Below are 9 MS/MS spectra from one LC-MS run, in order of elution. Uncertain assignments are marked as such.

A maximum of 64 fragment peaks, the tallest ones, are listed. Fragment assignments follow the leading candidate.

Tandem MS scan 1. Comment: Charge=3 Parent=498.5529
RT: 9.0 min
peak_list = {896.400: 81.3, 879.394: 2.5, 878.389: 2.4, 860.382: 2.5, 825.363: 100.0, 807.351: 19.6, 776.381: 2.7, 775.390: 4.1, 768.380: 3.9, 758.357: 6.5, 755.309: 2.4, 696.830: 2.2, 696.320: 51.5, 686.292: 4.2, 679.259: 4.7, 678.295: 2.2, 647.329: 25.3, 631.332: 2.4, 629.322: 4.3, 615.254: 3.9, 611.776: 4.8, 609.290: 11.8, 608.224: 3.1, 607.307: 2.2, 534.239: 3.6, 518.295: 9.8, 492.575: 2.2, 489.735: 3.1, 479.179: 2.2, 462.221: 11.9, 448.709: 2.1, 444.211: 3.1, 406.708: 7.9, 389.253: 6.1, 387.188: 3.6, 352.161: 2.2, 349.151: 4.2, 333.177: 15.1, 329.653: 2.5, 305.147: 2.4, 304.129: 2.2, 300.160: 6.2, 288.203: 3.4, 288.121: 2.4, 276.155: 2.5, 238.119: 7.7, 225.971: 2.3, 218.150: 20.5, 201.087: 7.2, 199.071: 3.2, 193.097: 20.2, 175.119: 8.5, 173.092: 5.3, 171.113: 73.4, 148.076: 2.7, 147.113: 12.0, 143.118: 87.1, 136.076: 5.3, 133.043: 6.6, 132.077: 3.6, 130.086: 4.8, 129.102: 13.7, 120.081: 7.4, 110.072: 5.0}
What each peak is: y5 = 647.329, y4 = 518.295, y1 = 175.119, imm F = 120.081, imm C(cam) = 133.043, y3 = 389.253, imm H = 110.072, y5-H2O = 629.322, b7 = 686.292, b6 = 615.254, y2 = 288.203, y7-H2O = 860.382, b9-H2O^2 = 479.179
Putative peptide: SGFHGEAC[Carbamidomethyl]EETLR picked at isotope +1
Posterior probability: 90%
Not ruled out: n/a
Chemical formula: C61H93N19O23S
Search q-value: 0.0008
Residues the ladder does not order: S1-E6

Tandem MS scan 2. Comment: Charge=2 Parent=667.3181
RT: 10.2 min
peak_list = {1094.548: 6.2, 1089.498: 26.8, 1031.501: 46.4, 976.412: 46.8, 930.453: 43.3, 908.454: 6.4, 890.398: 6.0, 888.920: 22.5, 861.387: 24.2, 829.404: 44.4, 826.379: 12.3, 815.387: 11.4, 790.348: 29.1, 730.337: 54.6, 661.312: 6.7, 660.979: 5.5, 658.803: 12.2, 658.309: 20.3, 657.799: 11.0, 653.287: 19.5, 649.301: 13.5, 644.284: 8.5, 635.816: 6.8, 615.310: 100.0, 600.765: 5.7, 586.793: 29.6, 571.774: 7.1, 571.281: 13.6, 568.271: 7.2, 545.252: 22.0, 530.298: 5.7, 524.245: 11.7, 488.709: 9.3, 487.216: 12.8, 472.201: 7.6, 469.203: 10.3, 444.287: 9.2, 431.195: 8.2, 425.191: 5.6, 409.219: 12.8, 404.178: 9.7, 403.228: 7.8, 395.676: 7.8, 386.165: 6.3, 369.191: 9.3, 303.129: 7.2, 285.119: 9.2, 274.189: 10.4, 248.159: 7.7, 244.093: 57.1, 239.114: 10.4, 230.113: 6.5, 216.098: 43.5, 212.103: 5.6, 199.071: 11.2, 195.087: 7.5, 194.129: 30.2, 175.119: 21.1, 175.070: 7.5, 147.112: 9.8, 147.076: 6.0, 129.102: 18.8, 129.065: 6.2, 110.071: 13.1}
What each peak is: y5 = 615.310, y6 = 730.337, y9 = 1031.501, y7 = 829.404, int(SQ) = 216.098, y8 = 930.453, y1 = 175.119, precursor-H2O^2 = 658.309, y10-H2O^2 = 571.281, b5-H2O = 487.216, precursor-NH3^2 = 658.803, y2 = 274.189, b4 = 404.178, b3-H2O = 285.119, y3 = 403.228, b2 = 175.070, b3 = 303.129, y10-NH3^2 = 571.774, int(QT) = 230.113, b4-H2O = 386.165, a2 = 147.076, int(QT-H2O) = 212.103
Putative peptide: SSQTTVDPDEVR
Posterior probability: 99%
Not ruled out: n/a
Chemical formula: C53H88N16O24
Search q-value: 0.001
Protein's organism: Scophthalmus maximus
Residues the ladder does not order: P8-D9

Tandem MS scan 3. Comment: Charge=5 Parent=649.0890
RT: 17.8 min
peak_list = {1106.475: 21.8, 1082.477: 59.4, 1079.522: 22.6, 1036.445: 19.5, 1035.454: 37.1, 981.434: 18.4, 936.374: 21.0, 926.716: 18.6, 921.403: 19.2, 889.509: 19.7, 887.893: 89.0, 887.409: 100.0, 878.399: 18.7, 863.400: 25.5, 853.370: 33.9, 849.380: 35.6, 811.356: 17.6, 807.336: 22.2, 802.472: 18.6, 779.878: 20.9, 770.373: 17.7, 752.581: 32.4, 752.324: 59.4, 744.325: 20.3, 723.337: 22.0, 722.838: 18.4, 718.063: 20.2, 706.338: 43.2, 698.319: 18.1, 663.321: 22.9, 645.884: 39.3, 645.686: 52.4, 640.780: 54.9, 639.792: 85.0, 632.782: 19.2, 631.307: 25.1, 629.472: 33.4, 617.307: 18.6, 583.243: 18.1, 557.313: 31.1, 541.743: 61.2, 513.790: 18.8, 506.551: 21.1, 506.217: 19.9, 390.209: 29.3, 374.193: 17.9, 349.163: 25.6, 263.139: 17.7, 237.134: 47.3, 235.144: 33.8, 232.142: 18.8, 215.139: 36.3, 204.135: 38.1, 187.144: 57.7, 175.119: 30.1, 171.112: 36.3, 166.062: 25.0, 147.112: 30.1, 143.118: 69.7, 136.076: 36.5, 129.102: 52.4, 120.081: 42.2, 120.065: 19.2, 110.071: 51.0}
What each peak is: y1-H2O = 129.102, precursor-NH3^5 = 645.686, imm H = 110.071, b2 = 237.134, y12^2 = 706.338, imm F = 120.081, precursor-NH3^5 M+1 = 645.884, y2 = 204.135, imm Y = 136.076, y1 = 147.112, b6^2 = 349.163, y15^2 = 863.400, y9 = 1079.522, b14-H2O^2 = 807.336, y19-H2O^2 = 1106.475, b13^3 M+1 = 506.551, b13^3 = 506.217, b11^2 = 632.782, b24^3 = 926.716, b3 = 374.193, y13^2 = 770.373, y21^3 = 811.356
Putative peptide: VHHHADLSDHDHN[Deamidated]DAQGFQYDHEAFLGK
Posterior probability: 65%
Not ruled out: VHHHADLSDHDHNDAQGFQYDHEAFLGK picked at isotope +1 20%
A deamidated peptide is hard to tell from a heavier isotope of the unmodified one.

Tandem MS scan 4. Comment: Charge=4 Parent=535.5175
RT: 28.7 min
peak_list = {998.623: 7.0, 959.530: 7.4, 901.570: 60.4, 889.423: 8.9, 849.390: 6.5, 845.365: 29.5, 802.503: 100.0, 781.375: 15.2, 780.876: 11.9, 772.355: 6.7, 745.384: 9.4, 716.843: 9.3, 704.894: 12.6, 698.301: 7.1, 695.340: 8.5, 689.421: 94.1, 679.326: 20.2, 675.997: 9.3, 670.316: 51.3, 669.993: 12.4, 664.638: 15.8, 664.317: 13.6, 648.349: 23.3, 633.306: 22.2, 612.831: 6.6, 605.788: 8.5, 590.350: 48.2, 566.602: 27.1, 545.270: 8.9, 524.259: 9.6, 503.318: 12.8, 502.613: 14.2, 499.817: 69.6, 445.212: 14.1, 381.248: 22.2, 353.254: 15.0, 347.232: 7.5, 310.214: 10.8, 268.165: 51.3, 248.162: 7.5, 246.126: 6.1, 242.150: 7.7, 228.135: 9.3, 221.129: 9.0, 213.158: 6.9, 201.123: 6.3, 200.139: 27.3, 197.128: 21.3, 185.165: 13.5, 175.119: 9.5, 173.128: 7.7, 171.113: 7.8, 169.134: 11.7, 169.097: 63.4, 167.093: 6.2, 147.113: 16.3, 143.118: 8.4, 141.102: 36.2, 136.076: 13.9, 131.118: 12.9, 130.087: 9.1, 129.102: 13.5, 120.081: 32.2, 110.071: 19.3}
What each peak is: y13^3 = 566.602, y15^3 = 633.306, imm H = 110.071, y12^2 M+1 = 781.375, y6^2 = 445.212, imm Y = 136.076, y12^2 = 780.876, y1 = 175.119, y11^2 = 716.843, y16^3 = 675.997, y8^2 = 545.270, y6 = 889.423, y5 = 695.340, b2 = 242.150, y12-NH3^2 = 772.355, y13^2 = 849.390
Putative peptide: LQTVHQDLDSIH[Carbamidomethyl]DEYLR
Posterior probability: 40%
Not ruled out: n/a

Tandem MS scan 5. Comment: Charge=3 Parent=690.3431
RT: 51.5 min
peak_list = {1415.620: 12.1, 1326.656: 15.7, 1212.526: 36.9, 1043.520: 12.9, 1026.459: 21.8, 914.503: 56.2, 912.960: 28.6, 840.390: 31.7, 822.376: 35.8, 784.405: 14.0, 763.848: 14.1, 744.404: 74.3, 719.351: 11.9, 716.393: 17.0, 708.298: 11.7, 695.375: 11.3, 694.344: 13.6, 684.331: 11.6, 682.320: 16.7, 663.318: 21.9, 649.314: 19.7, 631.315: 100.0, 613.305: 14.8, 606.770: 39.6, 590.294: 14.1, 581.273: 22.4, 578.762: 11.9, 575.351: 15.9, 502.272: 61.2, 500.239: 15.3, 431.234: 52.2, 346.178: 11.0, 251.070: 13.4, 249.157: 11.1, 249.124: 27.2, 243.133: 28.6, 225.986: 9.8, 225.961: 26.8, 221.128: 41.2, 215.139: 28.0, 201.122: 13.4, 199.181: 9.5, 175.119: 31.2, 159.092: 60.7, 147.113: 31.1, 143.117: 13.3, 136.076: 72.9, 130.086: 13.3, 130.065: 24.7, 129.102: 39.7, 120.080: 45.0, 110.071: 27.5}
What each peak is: y6 = 631.315, y7 = 744.404, y5 = 502.272, imm W = 159.092, y9 = 914.503, y4 = 431.234, b11^2 = 606.770, b11 = 1212.526, b8-H2O = 822.376, b8 = 840.390, y1 = 175.119, int(LE) = 243.133, int(LE-CO) = 215.139, imm H = 110.071, b5 = 581.273, b12^2 = 663.318, b9 = 1026.459, b6 = 682.320, y6-H2O = 613.305, y13^2 = 694.344, int(VT) = 201.122, precursor-H2O^3 = 684.331
Putative peptide: SEH[Carbamidomethyl]AVTSAWEGLLEAGQAR
Posterior probability: 50%
Not ruled out: SE[Carbamidomethyl]HAVTSAWEGLLEAGQAR 10%
The site of the modification is ambiguous.

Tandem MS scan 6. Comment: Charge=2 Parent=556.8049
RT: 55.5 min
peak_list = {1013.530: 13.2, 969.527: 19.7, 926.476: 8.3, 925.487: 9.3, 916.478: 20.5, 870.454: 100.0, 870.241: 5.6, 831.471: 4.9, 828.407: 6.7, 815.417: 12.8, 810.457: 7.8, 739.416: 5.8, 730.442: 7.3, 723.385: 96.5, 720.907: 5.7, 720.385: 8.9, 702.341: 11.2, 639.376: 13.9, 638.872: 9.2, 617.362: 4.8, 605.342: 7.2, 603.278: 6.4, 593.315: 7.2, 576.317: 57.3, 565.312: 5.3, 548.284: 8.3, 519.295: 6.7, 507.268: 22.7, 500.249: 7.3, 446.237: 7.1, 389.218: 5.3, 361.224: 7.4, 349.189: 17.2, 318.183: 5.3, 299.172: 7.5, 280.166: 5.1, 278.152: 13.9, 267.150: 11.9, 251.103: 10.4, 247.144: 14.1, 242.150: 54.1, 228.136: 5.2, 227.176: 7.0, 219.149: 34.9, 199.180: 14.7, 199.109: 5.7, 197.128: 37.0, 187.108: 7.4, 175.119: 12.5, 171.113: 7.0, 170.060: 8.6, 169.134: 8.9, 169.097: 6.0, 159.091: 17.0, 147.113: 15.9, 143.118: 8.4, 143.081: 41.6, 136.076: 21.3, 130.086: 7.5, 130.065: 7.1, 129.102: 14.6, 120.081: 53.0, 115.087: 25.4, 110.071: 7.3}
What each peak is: y8 = 870.454, y7 = 723.385, y6 = 576.317, b3 = 242.150, imm F = 120.081, b2 = 143.081, int(VF-CO) = 219.149, a2 = 115.087, y9 = 969.527, y3 = 349.189, y1 = 147.113, y1-H2O = 129.102, int(VF) = 247.144, y2 = 278.152, int(AV-CO) = 143.118, y1-NH3 = 130.086, int(GGLA) = 299.172, a4 = 361.224, int(AV) = 171.113, y5 = 519.295, b4 = 389.218, int(AVF) = 318.183, int(GGL) = 228.136
Putative peptide: AAVFFGGLAMK picked at isotope +1
Posterior probability: 99%
Not ruled out: n/a
Chemical formula: C53H82N12O12S
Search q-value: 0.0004
Residues the ladder does not order: G7-L8

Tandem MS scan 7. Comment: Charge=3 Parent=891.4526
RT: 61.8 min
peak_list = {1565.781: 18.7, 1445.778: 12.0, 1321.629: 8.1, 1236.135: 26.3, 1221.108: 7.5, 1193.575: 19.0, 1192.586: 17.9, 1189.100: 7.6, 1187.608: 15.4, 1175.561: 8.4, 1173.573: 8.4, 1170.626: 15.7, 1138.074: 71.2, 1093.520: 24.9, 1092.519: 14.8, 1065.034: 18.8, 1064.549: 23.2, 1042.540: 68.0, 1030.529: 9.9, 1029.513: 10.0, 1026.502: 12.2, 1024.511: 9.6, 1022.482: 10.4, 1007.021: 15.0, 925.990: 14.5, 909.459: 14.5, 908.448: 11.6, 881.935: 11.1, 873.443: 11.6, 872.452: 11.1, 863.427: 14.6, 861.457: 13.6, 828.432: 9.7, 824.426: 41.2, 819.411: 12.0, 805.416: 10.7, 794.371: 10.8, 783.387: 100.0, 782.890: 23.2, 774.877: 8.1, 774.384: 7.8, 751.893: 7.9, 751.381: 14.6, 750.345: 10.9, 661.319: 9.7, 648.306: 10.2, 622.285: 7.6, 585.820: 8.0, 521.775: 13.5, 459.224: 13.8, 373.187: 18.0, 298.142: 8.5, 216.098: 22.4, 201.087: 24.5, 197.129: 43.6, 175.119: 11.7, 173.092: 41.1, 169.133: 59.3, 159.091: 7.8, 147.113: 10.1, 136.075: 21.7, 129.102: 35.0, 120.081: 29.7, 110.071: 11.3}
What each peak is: y19^2 = 1138.074, y10 = 1042.540, y21^3 = 824.426, a2 = 173.092, y1-H2O = 129.102, imm F = 120.081, y21^2 = 1236.135, b2 = 201.087, y18^2 = 1064.549, imm Y = 136.075, y11 = 1170.626, y20^2 = 1187.608, y17^2 = 1007.021, int(PVFD) = 459.224, y15^2 = 861.457, y10^2 = 521.775, y13 = 1445.778, int(PVFDYQ) = 750.345, y1 = 147.113, y10-H2O = 1024.511, b3 = 298.142, y11^2 = 585.820, int(PVFDY) = 622.285
Putative peptide: AEPVFDYQLYFQKPGVAEAELEK picked at isotope +1
Posterior probability: 90%
Not ruled out: n/a
Chemical formula: C125H183N27O38
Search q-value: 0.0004
Residues the ladder does not order: A1-E2, Y7-Q8, L9-Y10, F11-Q12, P14-E22

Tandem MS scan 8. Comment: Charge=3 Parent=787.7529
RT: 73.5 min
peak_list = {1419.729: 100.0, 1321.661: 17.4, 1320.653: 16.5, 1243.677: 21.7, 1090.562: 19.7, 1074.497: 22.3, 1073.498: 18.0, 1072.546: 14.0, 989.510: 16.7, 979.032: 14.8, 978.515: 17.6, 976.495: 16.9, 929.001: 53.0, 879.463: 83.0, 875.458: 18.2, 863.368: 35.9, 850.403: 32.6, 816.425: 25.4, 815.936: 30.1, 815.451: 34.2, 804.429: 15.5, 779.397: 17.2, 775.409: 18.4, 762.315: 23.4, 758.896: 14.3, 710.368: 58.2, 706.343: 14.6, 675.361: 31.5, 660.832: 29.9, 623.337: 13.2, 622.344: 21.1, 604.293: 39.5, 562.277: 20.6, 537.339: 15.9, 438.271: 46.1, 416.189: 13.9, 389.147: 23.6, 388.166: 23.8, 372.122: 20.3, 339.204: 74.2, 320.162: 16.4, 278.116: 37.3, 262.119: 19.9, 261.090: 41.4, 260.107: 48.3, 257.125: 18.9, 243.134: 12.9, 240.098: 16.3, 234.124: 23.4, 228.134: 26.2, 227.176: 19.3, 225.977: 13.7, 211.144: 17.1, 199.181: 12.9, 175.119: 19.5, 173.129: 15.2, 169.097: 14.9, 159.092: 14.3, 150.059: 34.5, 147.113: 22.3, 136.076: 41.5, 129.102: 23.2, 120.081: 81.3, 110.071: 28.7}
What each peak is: b12 = 1419.729, b15^2 = 879.463, imm F = 120.081, int(PIQ) = 339.204, b12^2 = 710.368, b16^2 = 929.001, y2-H2O = 260.107, int(VPIQ) = 438.271, y2-NH3 = 261.090, b10^2 = 604.293, y2 = 278.116, y1 = 150.059, b11^2 = 660.832, imm H = 110.071, int(QV) = 228.134, y3-H2O = 388.166, y3-NH3 = 389.147, b2 = 227.176, int(QQ) = 257.125, b11 M+1 = 1321.661, int(PI) = 211.144, b11 = 1320.653, int(PIQVV) = 537.339, b13^2 = 758.896, a2 = 199.181
Putative peptide: ILFLHSEDDHLVPIQVVQQM
Posterior probability: 90%
Not ruled out: n/a
Chemical formula: C107H169N27O31S
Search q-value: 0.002
Residues the ladder does not order: F3-H10, I14-Q15, V17-Q18

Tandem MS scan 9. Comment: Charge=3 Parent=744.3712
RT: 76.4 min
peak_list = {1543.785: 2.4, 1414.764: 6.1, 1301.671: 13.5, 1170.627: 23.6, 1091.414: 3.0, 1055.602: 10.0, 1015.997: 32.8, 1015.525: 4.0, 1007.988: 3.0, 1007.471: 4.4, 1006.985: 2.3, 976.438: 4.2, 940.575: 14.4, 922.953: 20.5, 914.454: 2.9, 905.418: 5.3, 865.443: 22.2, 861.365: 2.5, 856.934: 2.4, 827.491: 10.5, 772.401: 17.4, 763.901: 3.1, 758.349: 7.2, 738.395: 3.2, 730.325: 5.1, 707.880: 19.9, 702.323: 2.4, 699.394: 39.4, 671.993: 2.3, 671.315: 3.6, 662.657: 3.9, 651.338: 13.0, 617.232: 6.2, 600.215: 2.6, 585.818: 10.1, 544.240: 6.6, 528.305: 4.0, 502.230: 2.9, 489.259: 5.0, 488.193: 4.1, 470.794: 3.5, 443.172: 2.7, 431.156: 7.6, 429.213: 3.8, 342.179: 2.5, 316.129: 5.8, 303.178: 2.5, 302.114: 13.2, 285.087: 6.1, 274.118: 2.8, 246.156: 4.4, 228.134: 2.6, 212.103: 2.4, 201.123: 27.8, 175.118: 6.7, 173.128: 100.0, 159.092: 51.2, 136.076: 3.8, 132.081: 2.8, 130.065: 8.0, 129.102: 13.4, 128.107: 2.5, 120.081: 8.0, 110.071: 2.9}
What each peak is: a2 = 173.128, imm W = 159.092, y5 = 699.394, b2 = 201.123, y7 = 940.575, int(WD) = 302.114, y6 = 827.491, y8 = 1055.602, int(DWE) = 431.156, y1 = 175.118, int(DWEL) = 544.240, int(WE) = 316.129, y3 = 489.259, int(WDW) = 488.193, y8^2 = 528.305, int(WEL) = 429.213, y7^2 = 470.794, b4 = 502.230, int(WD-CO) = 274.118, y2 = 303.178, y15-NH3^2 = 1006.985
Putative peptide: TVWDWELMNDIKPIWQR picked at isotope +1
Posterior probability: 90%
Not ruled out: n/a
Chemical formula: C104H152N26O27S
Residues the ladder does not order: T1-V2, W3-D4, W5-N9, P13-I14

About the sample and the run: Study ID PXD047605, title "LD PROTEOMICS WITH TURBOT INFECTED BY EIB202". Origin (species): Scophthalmus maximus. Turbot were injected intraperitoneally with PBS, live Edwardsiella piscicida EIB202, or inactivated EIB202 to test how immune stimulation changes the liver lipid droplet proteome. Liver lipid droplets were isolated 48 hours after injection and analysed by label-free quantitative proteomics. Sample details: material: liver lipid droplets; time: 48 hours post-injection; treatment: PBS injection (control). The peptides result from digestion with trypsin. The peptide ions were fragmented by HCD; the mass spectrometer was Q Exactive HF.